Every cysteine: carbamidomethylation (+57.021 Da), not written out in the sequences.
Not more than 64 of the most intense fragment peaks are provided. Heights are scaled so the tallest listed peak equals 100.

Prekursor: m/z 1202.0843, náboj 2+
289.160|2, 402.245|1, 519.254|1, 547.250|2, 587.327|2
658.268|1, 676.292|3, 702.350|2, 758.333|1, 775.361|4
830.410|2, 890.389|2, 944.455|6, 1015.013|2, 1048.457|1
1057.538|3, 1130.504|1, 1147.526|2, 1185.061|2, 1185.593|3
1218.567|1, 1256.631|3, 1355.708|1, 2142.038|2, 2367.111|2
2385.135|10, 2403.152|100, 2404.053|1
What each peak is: 289.160 [y2 +NR], 402.245 [y3 +L], 587.327 [y5 +GQ], 702.350 [y6 +D], 830.410 [y7 +Q], 944.455 [y8 +N], 1057.538 [y9 +I], 1185.593 [y10 +Q], 1256.631 [y11 +A], 1355.708 [y12 +V], 2142.038 [y20], 547.250 [b5], 676.292 [b6 +E], 775.361 [b7 +V], 890.389 [b8 +D], 1048.457 [b10 +GT], 1147.526 [b11 +V], 1218.567 [b12 +A], 758.333 [b7-NH3], 1130.504 [b11-NH3], 519.254 [a5], 2403.152 [precursor]
Putative peptide: NFDGLEVDGTVAQINQDGQLNR (confidence 99%)
Calculated monoisotopic mass: 2402.1462 Da
Error: +3.3 ppm
Intensity explained: 89%
Backbone bonds with an ion: 15 of 21
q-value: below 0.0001
Protein match: TonB-dependent outer membrane receptor ChvT (chvT, A0A0H3CCA6)
Taxon: Caulobacter vibrioides
Neutral mass: 2402.154 Da

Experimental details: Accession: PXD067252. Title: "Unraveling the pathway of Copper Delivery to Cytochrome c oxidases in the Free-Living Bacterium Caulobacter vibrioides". The sample under study is from Caulobacter vibrioides NA1000. The study examines how Caulobacter vibrioides delivers copper to its aa3-type and cbb3-type cytochrome c oxidases, including the roles of the FixI ATPase, the PccA chaperone, CtaG and the outer membrane receptor TccA. Label-free proteomics compared whole-cell proteomes of wild type and Cu-trafficking or oxidase mutants, and of cells grown aerobically or microaerobically in PYE medium. Sample details: strain: NA1000; material: whole cells. The protein sample was treated with trypsin for digestion. What were the spectra measured on? timsTOF Pro.